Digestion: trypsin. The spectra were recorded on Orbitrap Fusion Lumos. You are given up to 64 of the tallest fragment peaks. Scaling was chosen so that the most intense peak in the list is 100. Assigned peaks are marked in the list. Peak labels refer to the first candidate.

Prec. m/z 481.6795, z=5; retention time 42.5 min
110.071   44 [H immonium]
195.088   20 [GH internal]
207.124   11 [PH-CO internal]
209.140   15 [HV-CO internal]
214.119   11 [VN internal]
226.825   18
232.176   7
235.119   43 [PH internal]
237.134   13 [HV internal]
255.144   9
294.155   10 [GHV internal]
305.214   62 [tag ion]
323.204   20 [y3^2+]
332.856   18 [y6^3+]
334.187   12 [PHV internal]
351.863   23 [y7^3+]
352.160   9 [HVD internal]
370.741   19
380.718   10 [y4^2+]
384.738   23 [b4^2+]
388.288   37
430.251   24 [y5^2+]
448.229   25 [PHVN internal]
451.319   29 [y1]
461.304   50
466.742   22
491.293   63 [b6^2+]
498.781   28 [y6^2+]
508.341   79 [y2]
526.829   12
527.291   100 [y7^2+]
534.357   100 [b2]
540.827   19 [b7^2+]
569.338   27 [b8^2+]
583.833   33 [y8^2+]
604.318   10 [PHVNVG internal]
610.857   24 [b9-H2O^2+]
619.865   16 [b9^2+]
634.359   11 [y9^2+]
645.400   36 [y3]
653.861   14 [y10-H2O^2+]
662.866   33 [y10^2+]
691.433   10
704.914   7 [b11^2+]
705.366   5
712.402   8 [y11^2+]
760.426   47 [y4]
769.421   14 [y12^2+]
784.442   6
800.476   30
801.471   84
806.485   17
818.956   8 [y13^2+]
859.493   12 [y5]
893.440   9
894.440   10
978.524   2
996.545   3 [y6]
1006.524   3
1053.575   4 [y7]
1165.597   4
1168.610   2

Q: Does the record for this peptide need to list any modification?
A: Yes, namely a TMTpro tag on K2 and a TMTpro tag on K17.

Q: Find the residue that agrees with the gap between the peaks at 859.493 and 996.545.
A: Difference 137.052, in line with histidine (H) (residue mass 137.059).

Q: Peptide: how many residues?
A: It contains 17 residues.

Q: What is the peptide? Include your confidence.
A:
#1 TK(tmtpro)PHVNVGTIGHVDHGK(tmtpro) | 99%

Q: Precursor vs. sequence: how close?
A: The theoretical value, m/z 481.6799, yields a relative error of -0.9 ppm.

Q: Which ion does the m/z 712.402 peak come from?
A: m/z 712.402, ion y11^2+, the last 11 residues (VGTIGHVDHGK), charge 2+.

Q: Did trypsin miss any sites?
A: Count: 0.

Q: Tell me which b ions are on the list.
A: b2, b4, b6, b7, b8, b9 and b11.